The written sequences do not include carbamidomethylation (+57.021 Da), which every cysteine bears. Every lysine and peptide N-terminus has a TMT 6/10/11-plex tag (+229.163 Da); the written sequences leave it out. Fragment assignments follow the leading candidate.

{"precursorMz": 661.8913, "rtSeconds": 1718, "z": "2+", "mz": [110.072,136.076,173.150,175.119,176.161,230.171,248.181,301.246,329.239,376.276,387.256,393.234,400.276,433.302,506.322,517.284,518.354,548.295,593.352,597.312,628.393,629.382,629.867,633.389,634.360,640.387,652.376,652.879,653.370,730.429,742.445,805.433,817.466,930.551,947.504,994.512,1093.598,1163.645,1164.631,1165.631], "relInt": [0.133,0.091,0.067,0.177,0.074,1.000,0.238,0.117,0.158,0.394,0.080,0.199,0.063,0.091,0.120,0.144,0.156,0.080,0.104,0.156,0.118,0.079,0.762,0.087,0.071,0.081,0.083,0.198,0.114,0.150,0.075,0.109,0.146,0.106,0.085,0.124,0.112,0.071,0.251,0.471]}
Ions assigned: 136.08 (Imm-Y); 230.17 (tag ion); 376.28 (y1); 393.23 (b1); 506.32 (b2); 518.35 (y3); 593.35 (b3); 633.39 (y4); 652.88 (precursor-18(2+)); 653.37 (precursor-17(2+)); 730.43 (y5); 805.43 (b5); 817.47 (y6); 930.55 (y7); 947.50 (b7)
Possible identities:
- YISPDAAK, confident
Modified residues: only the fixed ones | Calculated mass: 1321.7647 Da

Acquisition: Source organism: Rattus norvegicus. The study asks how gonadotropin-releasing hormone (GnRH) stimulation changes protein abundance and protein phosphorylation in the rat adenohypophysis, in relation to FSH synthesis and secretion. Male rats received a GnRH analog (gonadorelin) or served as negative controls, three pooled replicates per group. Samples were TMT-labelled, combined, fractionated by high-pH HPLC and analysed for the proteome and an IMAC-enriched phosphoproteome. Sample details: material: adenohypophysis; multiplexed conditions: negative control and GnRH (gonadorelin) treated. Peptides were produced with trypsin as the protease. Acquired on Q Exactive HF with HCD.